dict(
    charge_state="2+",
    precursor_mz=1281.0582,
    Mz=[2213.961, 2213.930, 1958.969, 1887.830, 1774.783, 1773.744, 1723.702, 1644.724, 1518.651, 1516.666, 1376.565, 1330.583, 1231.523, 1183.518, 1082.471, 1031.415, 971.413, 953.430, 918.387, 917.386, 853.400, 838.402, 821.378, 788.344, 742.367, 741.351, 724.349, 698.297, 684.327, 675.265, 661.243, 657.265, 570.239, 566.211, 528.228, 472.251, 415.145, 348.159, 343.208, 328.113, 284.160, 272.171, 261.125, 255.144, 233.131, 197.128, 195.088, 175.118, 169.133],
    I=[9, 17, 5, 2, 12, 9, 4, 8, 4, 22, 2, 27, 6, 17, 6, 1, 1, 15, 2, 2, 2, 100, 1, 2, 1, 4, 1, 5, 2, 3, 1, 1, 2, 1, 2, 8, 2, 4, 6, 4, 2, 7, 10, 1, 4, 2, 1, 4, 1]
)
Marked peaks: y8 = 838.40, y12 = 1330.58, y13 = 1516.67, y11 = 1183.52, y9 = 953.43, b2 = 261.13, y15 = 1773.74, y19 = 2213.96, y14 = 1644.72, y4 = 472.25, y2 = 272.17, y10 = 1082.47, y3 = 343.21, b10 = 1231.52, int. PDDIEQ = 698.30, b3 = 348.16, int. PDD = 328.11, a2 = 233.13, y1 = 175.12, y7 = 741.35, b14 = 1723.70, b6 = 675.27, y6 = 684.33, int. PDDIE = 570.24, b2-CH4SO = 197.13, b7 = 788.34, b3-CH4SO = 284.16, int. SPDD = 415.15, b8 = 917.39, y8-NH3 = 821.38, b7-CH4SO = 724.35, y2-NH3 = 255.14
Assignment: M(+15.99)LSPDDIEQWFTEDPGPDEAPR - high, 99%
Formula: C111H161N27O41S; Precursor mass error: -1.8 ppm; Bond coverage: 17 of 21; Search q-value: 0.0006; Measured neutral mass: 2560.102 Da; Termini: one end was not made by the enzyme; Residues whose order the peaks leave open: M1-L2, P4-D6, P17-D18

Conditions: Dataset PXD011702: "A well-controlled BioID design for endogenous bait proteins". The sample analysed here came from Homo sapiens. Experimental condition: strain: HCT116; material: cells; treatment: doxorubicin and biotin; dose: doxorubicin 1 µM; biotin 50 µM; time: 24 h; medium: McCoy's 5A with dialyzed FBS; extract: streptavidin enrichment of biotinylated proteins. The digesting enzyme was trypsin. For these measurements the instrument was Q Exactive. Processing: isotope clusters collapsed and converted to charge 1; other peaks left as measured.